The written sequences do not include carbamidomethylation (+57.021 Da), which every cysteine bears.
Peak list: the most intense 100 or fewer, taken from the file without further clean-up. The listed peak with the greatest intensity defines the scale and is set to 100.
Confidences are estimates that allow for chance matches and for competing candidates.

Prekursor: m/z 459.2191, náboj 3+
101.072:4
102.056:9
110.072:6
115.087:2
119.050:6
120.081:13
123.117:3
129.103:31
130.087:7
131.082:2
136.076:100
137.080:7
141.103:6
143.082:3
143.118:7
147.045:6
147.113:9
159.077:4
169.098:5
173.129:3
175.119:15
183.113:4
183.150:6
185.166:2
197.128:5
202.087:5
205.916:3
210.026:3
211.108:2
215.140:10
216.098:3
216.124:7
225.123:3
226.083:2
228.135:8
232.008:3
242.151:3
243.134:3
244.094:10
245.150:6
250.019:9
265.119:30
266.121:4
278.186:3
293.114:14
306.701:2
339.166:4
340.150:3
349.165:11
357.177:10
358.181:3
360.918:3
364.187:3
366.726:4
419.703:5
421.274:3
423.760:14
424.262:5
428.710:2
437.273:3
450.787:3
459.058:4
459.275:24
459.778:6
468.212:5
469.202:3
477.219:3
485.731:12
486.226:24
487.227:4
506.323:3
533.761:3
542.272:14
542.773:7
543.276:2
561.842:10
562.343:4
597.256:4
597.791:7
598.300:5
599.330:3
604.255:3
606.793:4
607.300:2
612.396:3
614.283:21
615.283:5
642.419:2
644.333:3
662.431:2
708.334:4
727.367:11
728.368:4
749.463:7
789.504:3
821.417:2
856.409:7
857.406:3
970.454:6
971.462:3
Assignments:
| m/z | ion |
|---|---|
| 349.165 | y2 +CR[Methyl] |
| 486.226 | y3 +H |
| 614.283 | y4 +Q |
| 727.367 | y5 +I |
| 364.187 | y5 2+ |
| 856.409 | y6 +E |
| 428.710 | y6 2+ |
| 970.454 | y7 +N |
| 485.731 | y7 2+ |
| 542.272 | y8 2+ +L |
| 606.793 | y9 2+ +E |
| 293.114 | b2 +YE |
| 468.212 | y3-H2O |
| 469.202 | y3-NH3 |
| 597.256 | y4-NH3 |
| 419.703 | y6-H2O 2+ |
| 477.219 | y7-NH3 2+ |
| 533.761 | y8-NH3 2+ |
| 597.791 | y9-H2O 2+ |
| 265.119 | a2 |
| 215.140 | int(EL-CO) |
| 216.098 | int(NE-CO) |
| 225.123 | int(EL-H2O) |
| 226.083 | int(NE-H2O) |
| 228.135 | int(LN) |
| 242.151 | int(IQ) |
| 243.134 | int(EL) |
| 244.094 | int(NE) |
| 339.166 | int(ELN-H2O) |
| 357.177 | int(ELN) |
| 101.072 | immonium Q |
| 102.056 | immonium E |
| 110.072 | immonium H |
| 136.076 | immonium Y |
| 137.080 | immonium Y isotope |
| 266.121 | a2 isotope |
| 358.181 | int(ELN) isotope |
| 487.227 | y3 isotope |
| 542.773 | y8 2+ isotope |
| 543.276 | y8 2+ 2nd isotope |
| 607.300 | y9 2+ isotope |
| 615.283 | y4 isotope |
| 728.368 | y5 isotope |
| 857.406 | y6 isotope |
| 971.462 | y7 isotope |
Ranking:
1. YELNEIQHCR[Methyl] [99%]
Elemental formula: C58H90N18O19S
Monoisotopic mass: 1374.6350 Da
Error: +0.3 ppm
Explained intensity: 57%
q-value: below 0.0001
Protein match: Light harvesting complex protein (LHCP49, D7G3A4)
Residues: 202-211
Organism: Ectocarpus siliculosus

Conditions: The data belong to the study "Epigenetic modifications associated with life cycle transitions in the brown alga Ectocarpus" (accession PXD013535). The specimen is from Ectocarpus siliculosus. Experimental condition: strain: Ec32; material: histones from isolated nuclei; extract: acid-extracted histones, SDS-PAGE gel band, protease digest. The protease used was trypsin. Instrument: Q Exactive HF-X (fragmentation by HCD).